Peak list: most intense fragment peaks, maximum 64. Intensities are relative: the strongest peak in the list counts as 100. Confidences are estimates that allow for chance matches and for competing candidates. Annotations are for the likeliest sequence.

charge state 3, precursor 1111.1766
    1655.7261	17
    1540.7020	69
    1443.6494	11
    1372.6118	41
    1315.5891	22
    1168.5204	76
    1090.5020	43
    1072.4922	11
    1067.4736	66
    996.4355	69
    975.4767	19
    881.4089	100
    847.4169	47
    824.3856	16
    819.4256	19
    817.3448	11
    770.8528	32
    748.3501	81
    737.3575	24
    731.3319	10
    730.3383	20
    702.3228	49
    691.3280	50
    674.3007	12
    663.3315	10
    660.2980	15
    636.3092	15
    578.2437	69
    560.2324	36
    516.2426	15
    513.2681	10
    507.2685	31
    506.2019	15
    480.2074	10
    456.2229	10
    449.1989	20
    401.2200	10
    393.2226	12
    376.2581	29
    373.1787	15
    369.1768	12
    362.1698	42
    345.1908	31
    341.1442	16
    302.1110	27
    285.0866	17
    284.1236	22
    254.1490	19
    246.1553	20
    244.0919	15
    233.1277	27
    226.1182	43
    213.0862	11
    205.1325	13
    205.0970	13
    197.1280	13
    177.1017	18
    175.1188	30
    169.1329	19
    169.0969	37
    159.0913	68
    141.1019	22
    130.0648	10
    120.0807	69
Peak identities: {"y1": 175.1188, "y2": 246.1553, "y3": 393.2226, "y4": 507.2685, "y5": 636.3092, "y6": 737.3575, "y7": 824.3856, "y8": 881.4089, "y9": 996.4355, "y10": 1067.4736, "y11": 1168.5204, "y12": 1315.5891, "y13": 1372.6118, "y14": 1443.6494, "y15": 1540.7020, "y15^2": 770.8528, "y16": 1655.7261, "b3": 362.1698, "b4": 449.1989, "b5": 578.2437, "b6": 691.3280, "b7": 748.3501, "b8": 847.4169, "b9": 975.4767, "b10": 1090.5020, "b5-H2O": 560.2324, "b7-H2O": 730.3383, "b10-H2O": 1072.4922, "a6": 663.3315, "a8": 819.4256, "internal PA-CO": 141.1019, "internal PA": 169.0969, "internal PV-CO": 169.1329, "internal GF-CO": 177.1017, "internal PV": 197.1280, "internal GF": 205.0970, "internal DP": 213.0862, "internal PAG": 226.1182, "internal QD": 244.0919, "internal PVG": 254.1490, "internal DPA": 284.1236, "internal WD": 302.1110, "internal QDP": 341.1442, "internal DPVG": 369.1768, "internal PVGF": 401.2200, "internal GFWD": 506.2019, "internal PVGFWD": 702.3228, "imm F": 120.0807, "imm W": 159.0913}
Candidate sequences:
  AFE[Methyl]SELGVQDPVGFWDPAGFTADGSTENFAR [leaning]
Precursor neutral mass: 3330.508 Da

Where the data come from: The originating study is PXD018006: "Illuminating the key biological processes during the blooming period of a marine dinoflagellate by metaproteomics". The sample was taken from Prorocentrum donghaiense. Metaproteomic comparison of field-collected cells of the bloom-forming marine dinoflagellate Prorocentrum donghaiense at non-bloom, mid-bloom and late-bloom stages, asking how high biomass growth is sustained under low CO2 and inorganic nutrients. The deposited runs appear to be high-pH fractions of peptide samples. The sample: material: cells (field phytoplankton); setting: coastal sea, dinoflagellate bloom area; extract: tryptic peptides, high-pH reversed-phase fraction. Digested with trypsin. Instrument and fragmentation method: Q Exactive HF, HCD.